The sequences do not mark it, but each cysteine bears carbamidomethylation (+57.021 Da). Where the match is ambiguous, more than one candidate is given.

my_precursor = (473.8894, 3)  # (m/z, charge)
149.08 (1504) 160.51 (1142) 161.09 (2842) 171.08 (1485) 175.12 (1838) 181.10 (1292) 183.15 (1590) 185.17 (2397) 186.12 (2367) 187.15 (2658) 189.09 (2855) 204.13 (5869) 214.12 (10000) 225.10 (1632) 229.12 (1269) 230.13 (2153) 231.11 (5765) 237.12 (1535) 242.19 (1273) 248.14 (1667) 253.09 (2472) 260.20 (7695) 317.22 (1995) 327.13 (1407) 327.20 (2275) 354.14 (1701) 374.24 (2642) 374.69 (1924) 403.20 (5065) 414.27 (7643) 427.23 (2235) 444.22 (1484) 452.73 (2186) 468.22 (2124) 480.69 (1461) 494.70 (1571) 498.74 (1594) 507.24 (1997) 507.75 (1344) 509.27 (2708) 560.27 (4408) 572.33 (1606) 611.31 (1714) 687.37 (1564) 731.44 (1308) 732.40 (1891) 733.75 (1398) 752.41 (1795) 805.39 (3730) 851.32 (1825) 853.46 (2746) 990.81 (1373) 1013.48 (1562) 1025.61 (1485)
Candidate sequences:
#1 QFMCTSNHPLGK	99%
PTMs: only the fixed ones
Elemental formula: C60H94N18O18S2
Monoisotopic mass: 1418.6435 Da
Error: +2.0 ppm
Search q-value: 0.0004
Measured neutral mass: 1418.646 Da
Annotated peaks:
149.08 (1504)[none] 160.51 (1142)[none] 161.09 (2842)[none] 171.08 (1485)[none] 175.12 (1838)[none] 181.10 (1292)[none] 183.15 (1590)[none] 185.17 (2397)[none] 186.12 (2367)[y2-H2O] 187.15 (2658)[none] 189.09 (2855)[none] 204.13 (5869)[y2] 214.12 (10000)[none] 225.10 (1632)[none] 229.12 (1269)[none] 230.13 (2153)[none] 231.11 (5765)[none] 237.12 (1535)[none] 242.19 (1273)[none] 248.14 (1667)[a2] 253.09 (2472)[none] 260.20 (7695)[none] 317.22 (1995)[y3] 327.13 (1407)[none] 327.20 (2275)[none] 354.14 (1701)[none] 374.24 (2642)[none] 374.69 (1924)[none] 403.20 (5065)[none] 414.27 (7643)[y4] 427.23 (2235)[y8^2+] 444.22 (1484)[none] 452.73 (2186)[none] 468.22 (2124)[precursor-NH3^3+] 480.69 (1461)[none] 494.70 (1571)[b8-H2O^2+] 498.74 (1594)[y9-NH3^2+] 507.24 (1997)[y9^2+] 507.75 (1344)[none] 509.27 (2708)[none] 560.27 (4408)[none] 572.33 (1606)[none] 611.31 (1714)[none] 687.37 (1564)[none] 731.44 (1308)[none] 732.40 (1891)[none] 733.75 (1398)[none] 752.41 (1795)[y7] 805.39 (3730)[none] 851.32 (1825)[b7-H2O] 853.46 (2746)[y8] 990.81 (1373)[none] 1013.48 (1562)[y9] 1025.61 (1485)[none]

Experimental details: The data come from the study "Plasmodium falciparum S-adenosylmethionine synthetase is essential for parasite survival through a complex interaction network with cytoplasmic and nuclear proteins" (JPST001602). Experimental condition: organism: Plasmodium falciparum; strain: NF54; extract: streptavidin pull-down of biotinylated proteins; method: nanoLC-MS/MS Orbitrap Exploris 480 DDA positive mode. Digest: trypsin. These are HCD spectra.